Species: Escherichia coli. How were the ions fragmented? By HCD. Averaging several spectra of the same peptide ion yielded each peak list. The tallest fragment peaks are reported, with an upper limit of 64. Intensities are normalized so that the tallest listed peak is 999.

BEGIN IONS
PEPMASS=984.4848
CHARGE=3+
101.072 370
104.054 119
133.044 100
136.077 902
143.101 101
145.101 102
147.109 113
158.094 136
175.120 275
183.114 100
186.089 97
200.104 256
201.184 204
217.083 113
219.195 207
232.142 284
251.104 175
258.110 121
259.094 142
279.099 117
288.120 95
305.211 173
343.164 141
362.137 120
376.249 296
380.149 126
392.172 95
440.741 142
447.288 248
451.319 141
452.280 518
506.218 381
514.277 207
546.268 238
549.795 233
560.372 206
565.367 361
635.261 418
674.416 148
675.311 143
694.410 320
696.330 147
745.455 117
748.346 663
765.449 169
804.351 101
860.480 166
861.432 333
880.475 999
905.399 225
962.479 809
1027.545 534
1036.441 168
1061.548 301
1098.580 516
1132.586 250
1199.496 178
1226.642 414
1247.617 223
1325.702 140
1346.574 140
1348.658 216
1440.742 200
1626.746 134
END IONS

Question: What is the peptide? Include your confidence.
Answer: {"[+304.2054]-FIEADFAQVDYTDAVTILENC[+57.0215]GR": "confident, 99%"}

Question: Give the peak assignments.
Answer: 101.072 [imm Q] | 133.044 [imm C(cam)] | 136.077 [imm Y] | 158.094 [y1-NH3] | 175.120 [y1] | 200.104 [AQ internal] | 217.083 [TD internal] | 232.142 [y2] | 251.104 [DY-CO internal] | 279.099 [DY internal] | 288.120 [TDA internal] | 305.211 [intact tag] | 343.164 [QVD internal] | 362.137 [DYT-H2O internal] | 380.149 [DYT internal] | 392.172 [y3] | 452.280 [b1] | 506.218 [y4] | 565.367 [b2] | 635.261 [y5] | 694.410 [b3] | 748.346 [y6] | 765.449 [b4] | 861.432 [y7] | 880.475 [b5] | 962.479 [y8] | 1027.545 [b6] | 1061.548 [y9] | 1098.580 [b7] | 1132.586 [y10] | 1226.642 [b8] | 1247.617 [y11] | 1325.702 [b9] | 1348.658 [y12] | 1440.742 [b10] | 1626.746 [y14]